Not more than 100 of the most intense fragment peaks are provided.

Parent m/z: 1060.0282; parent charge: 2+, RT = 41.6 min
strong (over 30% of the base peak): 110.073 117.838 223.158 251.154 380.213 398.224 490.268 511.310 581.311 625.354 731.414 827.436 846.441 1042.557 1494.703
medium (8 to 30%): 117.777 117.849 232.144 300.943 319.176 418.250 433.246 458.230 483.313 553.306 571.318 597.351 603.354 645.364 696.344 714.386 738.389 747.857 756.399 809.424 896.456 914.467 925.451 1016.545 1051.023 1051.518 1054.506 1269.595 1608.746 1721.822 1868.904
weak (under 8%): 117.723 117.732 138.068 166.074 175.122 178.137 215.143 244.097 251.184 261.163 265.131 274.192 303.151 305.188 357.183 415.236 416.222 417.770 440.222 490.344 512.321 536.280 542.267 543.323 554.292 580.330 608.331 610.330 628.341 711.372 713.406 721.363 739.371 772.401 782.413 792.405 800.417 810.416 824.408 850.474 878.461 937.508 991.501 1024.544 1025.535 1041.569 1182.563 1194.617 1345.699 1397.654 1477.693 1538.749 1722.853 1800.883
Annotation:
  175.122 y1
  232.144 y2
  319.176 y3
  418.250 y4
  581.311 y5
  696.344 y6
  824.408 y7
  925.451 y8
  1054.506 y9
  1182.563 y10
  1269.595 y11
  1397.654 y12
  1494.703 y13
  747.857 y13++
  1608.746 y14
  1721.822 y15
  1868.904 y16
  991.501 y17++
  251.154 b2
  398.224 b3
  511.310 b4
  625.354 b5
  850.474 b7
  937.508 b8
  1194.617 b10
  1538.749 b13
  1800.883 b15
  1477.693 y13-NH3
  380.213 b3-H2O
  608.331 b5-NH3
  223.158 a2
  483.313 a4
  1051.023 precursor-H2O++
  1051.518 precursor-NH3++
  244.097 int QD
  261.163 int IF
  110.073 imm H
Peptide matches:
- HIFLNPQSQETQDYVSGR (99%)
PTMs: none | Formula: C92H139N27O31 | Calculated mass: 2118.0130 Da | Precursor error: +13.6 ppm | Share of listed intensity explained: 54% | Residues the ladder does not order: none

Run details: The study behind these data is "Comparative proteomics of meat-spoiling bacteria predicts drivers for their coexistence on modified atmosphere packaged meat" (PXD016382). Sample details: material: bacterial cells; medium: meat simulation medium; time: exponential growth phase. The sample was digested using trypsin. Instrument used: Q Exactive HF-X. Fragmentation used: HCD.